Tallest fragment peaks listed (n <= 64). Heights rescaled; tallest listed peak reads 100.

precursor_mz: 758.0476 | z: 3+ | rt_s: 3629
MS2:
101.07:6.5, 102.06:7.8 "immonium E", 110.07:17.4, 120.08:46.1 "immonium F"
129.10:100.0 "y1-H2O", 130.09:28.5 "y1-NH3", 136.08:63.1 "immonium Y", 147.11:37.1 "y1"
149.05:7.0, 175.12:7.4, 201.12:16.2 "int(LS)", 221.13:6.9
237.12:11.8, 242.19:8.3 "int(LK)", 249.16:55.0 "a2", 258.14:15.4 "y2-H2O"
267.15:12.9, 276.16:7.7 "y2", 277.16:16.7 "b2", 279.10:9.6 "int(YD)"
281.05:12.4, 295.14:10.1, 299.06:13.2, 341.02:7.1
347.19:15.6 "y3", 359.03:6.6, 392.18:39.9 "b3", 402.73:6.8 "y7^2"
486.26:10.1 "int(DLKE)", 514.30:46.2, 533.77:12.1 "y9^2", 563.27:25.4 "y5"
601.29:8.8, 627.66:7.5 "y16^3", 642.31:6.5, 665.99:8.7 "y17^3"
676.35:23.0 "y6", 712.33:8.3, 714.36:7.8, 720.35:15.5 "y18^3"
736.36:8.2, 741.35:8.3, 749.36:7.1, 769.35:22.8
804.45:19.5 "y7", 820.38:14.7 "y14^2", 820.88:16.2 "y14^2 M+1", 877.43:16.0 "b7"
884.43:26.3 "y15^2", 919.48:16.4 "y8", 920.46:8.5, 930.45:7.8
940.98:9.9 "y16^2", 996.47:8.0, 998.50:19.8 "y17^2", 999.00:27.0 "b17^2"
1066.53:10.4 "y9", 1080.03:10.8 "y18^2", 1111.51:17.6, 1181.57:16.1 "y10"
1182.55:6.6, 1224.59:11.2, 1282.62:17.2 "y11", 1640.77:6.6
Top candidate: IYDLKEDITDFDKLSEAEK
Assignment confidence: confident, 99%
Mods: none; Calculated mass: 2271.1158 Da; Intensity explained: 72%; Backbone bonds with an ion: 16 of 18; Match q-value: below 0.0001; Neutral mass: 2271.121 Da; Residues whose order the peaks leave open: E6-D7, S15-E16

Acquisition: Sample from Saccharomyces cerevisiae. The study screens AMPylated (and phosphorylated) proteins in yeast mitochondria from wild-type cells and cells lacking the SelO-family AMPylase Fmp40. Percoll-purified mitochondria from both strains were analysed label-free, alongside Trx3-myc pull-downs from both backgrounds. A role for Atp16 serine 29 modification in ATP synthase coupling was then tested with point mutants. Recorded for this sample: material: mitochondria; genotype: wild type; method: Orbitrap Exploris 480, DDA positive mode. Proteolytic enzyme: trypsin. Spectra were acquired by HCD fragmentation.